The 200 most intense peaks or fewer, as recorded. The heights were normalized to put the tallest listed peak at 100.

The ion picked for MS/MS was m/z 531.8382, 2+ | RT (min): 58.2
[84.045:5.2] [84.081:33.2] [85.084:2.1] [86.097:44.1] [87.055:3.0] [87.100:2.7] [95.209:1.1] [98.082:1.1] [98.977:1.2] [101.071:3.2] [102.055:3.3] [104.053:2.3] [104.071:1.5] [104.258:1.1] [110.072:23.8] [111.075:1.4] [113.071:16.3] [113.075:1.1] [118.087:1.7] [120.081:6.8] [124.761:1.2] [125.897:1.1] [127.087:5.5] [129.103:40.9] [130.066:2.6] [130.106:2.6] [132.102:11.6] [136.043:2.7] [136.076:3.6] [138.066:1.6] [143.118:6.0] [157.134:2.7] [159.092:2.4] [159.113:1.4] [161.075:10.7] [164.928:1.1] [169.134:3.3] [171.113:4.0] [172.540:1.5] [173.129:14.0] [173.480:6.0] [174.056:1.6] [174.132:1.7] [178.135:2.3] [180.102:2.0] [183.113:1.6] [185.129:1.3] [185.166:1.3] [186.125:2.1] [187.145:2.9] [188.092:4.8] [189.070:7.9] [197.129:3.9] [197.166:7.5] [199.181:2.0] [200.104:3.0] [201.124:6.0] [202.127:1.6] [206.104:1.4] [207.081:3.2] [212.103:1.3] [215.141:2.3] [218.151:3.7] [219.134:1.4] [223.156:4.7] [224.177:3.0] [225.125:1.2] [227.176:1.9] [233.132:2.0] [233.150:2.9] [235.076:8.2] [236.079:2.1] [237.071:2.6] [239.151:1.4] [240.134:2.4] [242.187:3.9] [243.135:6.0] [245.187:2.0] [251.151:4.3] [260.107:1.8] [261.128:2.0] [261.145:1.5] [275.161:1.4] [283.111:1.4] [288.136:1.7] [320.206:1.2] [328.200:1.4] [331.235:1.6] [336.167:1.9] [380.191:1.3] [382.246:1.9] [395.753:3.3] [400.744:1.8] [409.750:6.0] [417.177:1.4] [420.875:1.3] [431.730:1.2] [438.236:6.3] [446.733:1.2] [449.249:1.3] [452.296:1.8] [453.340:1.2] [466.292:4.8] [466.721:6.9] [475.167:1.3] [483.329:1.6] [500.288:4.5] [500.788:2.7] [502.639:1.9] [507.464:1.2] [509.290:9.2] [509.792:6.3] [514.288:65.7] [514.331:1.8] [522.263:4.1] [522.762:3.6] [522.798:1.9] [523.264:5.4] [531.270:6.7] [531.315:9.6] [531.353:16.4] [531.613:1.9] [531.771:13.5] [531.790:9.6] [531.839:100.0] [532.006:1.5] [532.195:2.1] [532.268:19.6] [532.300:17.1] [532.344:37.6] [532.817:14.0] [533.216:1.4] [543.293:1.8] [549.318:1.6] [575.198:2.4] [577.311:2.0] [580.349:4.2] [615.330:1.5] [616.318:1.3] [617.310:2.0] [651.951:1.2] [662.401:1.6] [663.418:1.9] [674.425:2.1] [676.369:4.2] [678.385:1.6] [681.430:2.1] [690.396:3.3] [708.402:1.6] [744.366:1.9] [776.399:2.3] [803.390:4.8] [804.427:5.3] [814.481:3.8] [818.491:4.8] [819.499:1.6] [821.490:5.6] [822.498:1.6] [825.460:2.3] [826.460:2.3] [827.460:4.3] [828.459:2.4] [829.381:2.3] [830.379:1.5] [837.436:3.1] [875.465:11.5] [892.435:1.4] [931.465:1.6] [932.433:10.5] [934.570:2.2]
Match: KLLGAPTHIL - 0.99
PTMs: none
Calculated mass: 1061.6597 Da
Mass error: +2.0 ppm
Cleavages seen: 7 of 9
Protein match: Mediator of RNA polymerase II transcription subunit 14 (MED14, O60244)
Protein positions: 1304-1313
Protein's organism: Homo sapiens
Order not shown by the fragments: G4-A5, P6-T7
Annotation:
mz,ion
84.081,Imm-K-NH3
85.084,Imm-K-NH3 M+1
86.097,Imm-L/I
87.100,Imm-L/I M+1
110.072,Imm-H
111.075,Imm-H M+1
132.102,y1+
224.177,b2-H2O+
227.176,y2-H2O+
242.187,b2+
245.187,y2+
336.167,int(PTH)
382.246,y3+
400.744,b8-H2O++
409.750,b8++
449.249,int(PTHI)
466.292,b9++
483.329,b5+
531.839,prec++
580.349,y5+
663.418,b7-H2O+
681.430,b7+
690.396,y7-H2O+
708.402,y7+
818.491,b8+
819.499,b8+ M+1
821.490,y8+
822.498,y8+ M+1
934.570,y9+
Likely interfering peptide: GMAQKTWEL/2 at m/z 532.27, with b2+ 189.070, b3+ 260.107, y2+ 261.145, b6+ 617.310, y5+ 676.369, b7+ 803.390, y6+ 804.427, y7+ 875.465, b8+ 932.433

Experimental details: The biological material was derived from Homo sapiens. The sample: run type: fraction series; strain: SK-N-MC expressing HLA-A*02:01; material: cells; health: Ewing sarcoma; treatment: interferon gamma; dose: 100 IU/mL; time: 24 h; extract: HLA class I peptides (bb7.2 immunoprecipitation); fraction: 2. Sample preparation did not include digestion with a protease. Fragmentation by HCD; spectra measured on Orbitrap Fusion.